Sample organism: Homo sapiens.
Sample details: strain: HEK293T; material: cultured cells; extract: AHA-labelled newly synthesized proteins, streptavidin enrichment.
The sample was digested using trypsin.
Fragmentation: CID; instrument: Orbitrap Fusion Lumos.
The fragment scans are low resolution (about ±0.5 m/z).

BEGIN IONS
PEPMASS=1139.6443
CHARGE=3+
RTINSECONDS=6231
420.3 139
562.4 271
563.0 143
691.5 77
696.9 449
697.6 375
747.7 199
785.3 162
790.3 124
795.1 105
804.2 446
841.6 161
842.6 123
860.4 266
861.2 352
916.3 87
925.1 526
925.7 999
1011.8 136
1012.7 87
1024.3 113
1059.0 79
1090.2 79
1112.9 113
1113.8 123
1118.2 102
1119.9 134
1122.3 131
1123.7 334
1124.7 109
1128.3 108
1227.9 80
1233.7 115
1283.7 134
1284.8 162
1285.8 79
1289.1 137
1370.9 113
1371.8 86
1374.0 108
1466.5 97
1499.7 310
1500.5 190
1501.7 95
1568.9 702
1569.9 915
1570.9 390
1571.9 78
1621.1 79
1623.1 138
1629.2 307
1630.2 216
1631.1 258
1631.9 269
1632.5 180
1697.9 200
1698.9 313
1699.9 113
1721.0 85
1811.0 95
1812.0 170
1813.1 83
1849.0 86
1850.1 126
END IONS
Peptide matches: {"[TMTpro]-DGTLK[TMTpro]PGDTIIEPTSGNTGIGLALAAAVR": 0.99}
Matched intensity: 43%; Taxon: Homo sapiens; Precursor neutral mass: 3415.911 Da; Stretches of unproven order: G2-L4, P6-D8, P13-T14, G16-N17, G19-I20, G21-L22, A23-R29
Peak labels:
841.6 → y9+
1011.8 → y11+
1112.9 → y12+
1283.7 → y14+
1370.9 → y15+
1568.9 → y17+
785.3 → y17++
1697.9 → y18+
1811.0 → y19+
1499.7 → y28++
420.3 → b1+
691.5 → b4+
1123.7 → b5+
562.4 → b5++
696.9 → b8++
747.7 → b9++
804.2 → b10++
860.4 → b11++
1849.0 → b12+
925.1 → b12++
1024.3 → b14++
1289.1 → b20++
1374.0 → b22++
1090.2 → y23-H2O++
1012.7 → y11+ isotope
1124.7 → b5+ isotope
1371.8 → y15+ isotope